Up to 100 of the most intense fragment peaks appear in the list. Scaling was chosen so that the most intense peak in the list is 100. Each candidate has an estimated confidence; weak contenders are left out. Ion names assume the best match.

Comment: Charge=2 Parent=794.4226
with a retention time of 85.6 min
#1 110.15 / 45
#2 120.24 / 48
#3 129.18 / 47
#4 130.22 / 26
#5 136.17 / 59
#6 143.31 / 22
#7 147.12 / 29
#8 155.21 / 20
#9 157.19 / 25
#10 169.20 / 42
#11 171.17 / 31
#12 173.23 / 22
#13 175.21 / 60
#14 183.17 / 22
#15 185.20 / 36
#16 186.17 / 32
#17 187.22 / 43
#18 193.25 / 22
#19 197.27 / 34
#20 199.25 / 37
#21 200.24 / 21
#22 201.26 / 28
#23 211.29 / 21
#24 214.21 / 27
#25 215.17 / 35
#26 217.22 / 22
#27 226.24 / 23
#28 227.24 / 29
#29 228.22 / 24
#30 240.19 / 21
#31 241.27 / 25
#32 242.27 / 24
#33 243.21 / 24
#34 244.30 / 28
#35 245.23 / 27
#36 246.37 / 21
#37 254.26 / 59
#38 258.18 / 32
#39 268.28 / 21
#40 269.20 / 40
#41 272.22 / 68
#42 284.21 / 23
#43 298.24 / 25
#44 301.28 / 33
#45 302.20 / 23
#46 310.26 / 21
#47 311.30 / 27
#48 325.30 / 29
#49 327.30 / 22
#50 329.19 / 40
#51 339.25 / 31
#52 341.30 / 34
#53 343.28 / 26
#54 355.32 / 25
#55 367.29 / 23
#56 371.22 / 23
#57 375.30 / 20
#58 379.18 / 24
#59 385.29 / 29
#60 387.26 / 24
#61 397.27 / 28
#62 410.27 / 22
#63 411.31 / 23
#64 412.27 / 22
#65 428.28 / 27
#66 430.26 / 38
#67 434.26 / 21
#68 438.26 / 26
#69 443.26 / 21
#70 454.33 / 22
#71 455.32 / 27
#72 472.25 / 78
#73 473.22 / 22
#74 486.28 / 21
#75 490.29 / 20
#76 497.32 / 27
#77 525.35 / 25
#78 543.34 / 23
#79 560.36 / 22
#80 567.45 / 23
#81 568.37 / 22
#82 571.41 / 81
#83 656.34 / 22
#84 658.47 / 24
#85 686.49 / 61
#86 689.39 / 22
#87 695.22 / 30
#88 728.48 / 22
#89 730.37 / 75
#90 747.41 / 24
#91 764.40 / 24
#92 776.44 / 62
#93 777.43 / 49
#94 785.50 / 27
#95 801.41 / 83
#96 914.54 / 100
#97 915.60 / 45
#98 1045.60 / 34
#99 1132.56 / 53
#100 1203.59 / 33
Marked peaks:
- 175.21: y1 +R
- 375.30: y3 +IS
- 472.25: y4 +P
- 571.41: y5 +V
- 686.49: y6 +D
- 801.41: y7 +N(+0.98)
- 914.54: y8 +L
- 1045.60: y9 +M
- 1132.56: y10 +S
- 1203.59: y11 +A
- 171.17: b2 +GL
- 272.22: b3 +T
- 385.29: b4 +L
- 543.34: b6 +AS
- 157.19: y1-H2O
- 454.33: y4-H2O
- 455.32: y4-NH3
- 254.26: b3-H2O
- 367.29: b4-H2O
- 438.26: b5-H2O
- 525.35: b6-H2O
- 656.34: b7-H2O
- 244.30: a3
- 428.28: a5
- 785.50: precursor-H2O 2+
- 473.22: y4 M+1
- 915.60: y8 M+1
Sequences that fit:
1) GLTLASMLN(+0.98)DVPISR (99%)
Mods: deamidation on N9 | Order taken from the database: G1-L2, I13-S14

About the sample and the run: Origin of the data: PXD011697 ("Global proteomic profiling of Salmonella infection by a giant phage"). The sample: organism: Salmonella enterica serovar Typhimurium; material: cells; medium: M9CA medium with glucose. Proteins were cut into peptides with trypsin. Tandem mass spectra were obtained on Orbitrap Fusion Lumos. MS2 resolution: low (0.5 m/z tolerance).